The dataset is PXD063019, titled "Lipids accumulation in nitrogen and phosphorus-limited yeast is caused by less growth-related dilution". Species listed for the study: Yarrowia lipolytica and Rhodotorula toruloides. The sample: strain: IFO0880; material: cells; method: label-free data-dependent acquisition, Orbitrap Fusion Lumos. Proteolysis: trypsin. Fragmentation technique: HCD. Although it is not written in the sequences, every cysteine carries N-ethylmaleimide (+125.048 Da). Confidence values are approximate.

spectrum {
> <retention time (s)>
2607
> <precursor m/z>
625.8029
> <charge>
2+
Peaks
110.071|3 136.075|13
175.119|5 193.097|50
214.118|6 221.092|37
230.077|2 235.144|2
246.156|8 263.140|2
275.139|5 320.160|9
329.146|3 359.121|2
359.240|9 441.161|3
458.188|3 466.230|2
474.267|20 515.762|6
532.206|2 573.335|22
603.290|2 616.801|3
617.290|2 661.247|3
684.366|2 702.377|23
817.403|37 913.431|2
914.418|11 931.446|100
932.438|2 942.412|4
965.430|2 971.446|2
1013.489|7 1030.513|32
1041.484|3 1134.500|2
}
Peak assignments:
mz,ion
136.075,immonium Y
175.119,y1
193.097,a2
214.118,VN internal
221.092,b2
230.077,ND internal
235.144,YV-CO internal
246.156,y2
263.140,YV internal
320.160,b3
329.146,VND internal
359.121,NDE internal
359.240,y3
458.188,VNDE internal
466.230,y8++
474.267,y4
515.762,y9++
532.206,b5-NH3
573.335,y5
616.801,precursor-H2O++
617.290,precursor-NH3++
661.247,b6-NH3
684.366,y6-H2O
702.377,y6
817.403,y7
913.431,y8-H2O
914.418,y8-NH3
931.446,y8
1013.489,y9-NH3
1030.513,y9
Likeliest peptide: GYVNDEVDIAR
P(correct): 99%
PTMs: none; Elemental formula: C53H83N15O20; Calculated monoisotopic mass: 1249.5939 Da; Bonds covered: 9 of 10; Order not fixed by the main ion series: G1-Y2